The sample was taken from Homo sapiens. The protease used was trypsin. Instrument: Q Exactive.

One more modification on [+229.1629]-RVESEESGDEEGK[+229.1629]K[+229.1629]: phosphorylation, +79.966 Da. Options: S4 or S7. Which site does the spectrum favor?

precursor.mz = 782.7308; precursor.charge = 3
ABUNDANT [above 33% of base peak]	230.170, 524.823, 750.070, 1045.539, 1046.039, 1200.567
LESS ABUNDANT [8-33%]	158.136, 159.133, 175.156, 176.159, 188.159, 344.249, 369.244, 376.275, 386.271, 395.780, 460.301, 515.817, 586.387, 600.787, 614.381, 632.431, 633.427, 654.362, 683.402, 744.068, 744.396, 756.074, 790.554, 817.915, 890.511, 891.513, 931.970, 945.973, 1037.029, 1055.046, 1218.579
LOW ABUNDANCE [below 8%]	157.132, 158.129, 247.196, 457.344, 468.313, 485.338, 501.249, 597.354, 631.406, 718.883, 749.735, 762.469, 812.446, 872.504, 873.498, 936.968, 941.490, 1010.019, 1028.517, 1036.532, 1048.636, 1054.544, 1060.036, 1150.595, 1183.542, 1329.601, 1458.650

A fit to y8^2 at 654.362 and y9^2 at 718.883 is obtained with S4 and not with S7. The site of modification is S4; the peptide is [+229.1629]-RVES[+79.9663]EESGDEEGK[+229.1629]K[+229.1629].

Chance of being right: 0.98
What each peak is: 230.170 = whole tag, 750.070 = prec-98^3, 524.823 = y5^2, 1200.567 = b9-98, 386.271 = b1, 376.275 = y1, 395.780 = y3^2, 614.381 = b3, 683.402 = b4-98, 654.362 = y8^2, 460.301 = y4^2, 790.554 = y3, 515.817 = y5-18^2, 586.387 = a3, 817.915 = y11-98^2, 931.970 = y13-98^2, 600.787 = b9-98^2, 812.446 = b5-98, 597.354 = b3-17, 1028.517 = b7-98, 941.490 = b6-98, 936.968 = b13-98^2, 485.338 = b2, 457.344 = a2, 718.883 = y9^2, 1329.601 = b10-98, 1048.636 = y5, 468.313 = b2-17, 1458.650 = b11-98